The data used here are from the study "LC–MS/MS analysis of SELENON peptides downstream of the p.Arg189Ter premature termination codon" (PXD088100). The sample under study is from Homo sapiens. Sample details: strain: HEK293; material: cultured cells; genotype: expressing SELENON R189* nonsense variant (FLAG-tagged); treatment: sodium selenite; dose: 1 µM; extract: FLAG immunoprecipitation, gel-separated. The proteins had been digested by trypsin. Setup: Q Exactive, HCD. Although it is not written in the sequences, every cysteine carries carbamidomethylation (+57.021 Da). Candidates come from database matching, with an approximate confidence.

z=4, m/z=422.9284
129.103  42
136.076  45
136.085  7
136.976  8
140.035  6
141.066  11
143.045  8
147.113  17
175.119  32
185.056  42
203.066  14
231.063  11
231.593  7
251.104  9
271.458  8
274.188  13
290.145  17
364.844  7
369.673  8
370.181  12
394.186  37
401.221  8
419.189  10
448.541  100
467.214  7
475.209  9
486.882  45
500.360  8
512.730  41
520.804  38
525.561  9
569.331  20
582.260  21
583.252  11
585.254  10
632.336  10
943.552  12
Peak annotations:
175.119: y1 +R
290.145: y2 +D
419.189: y3 +E
582.260: y4 +Y
369.673: y5(2+) +R
512.730: y9(2+)
394.186: y10(3+) +R
448.541: y11(3+) +Y
486.882: y12(3+) +D
231.063: b2 +DD
475.209: y8-18(2+)
203.066: a2
136.076: immonium Y
Best hit: DDDYRGGGDRYEDR - 0.99
Modified residues: none
Theoretical neutral mass: 1687.6823 Da
Precursor error: +1.3 ppm
Matched intensity: 54%
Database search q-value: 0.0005
Protein match: Eukaryotic translation initiation factor 4B (EIF4B, P23588)
Residues: 288-301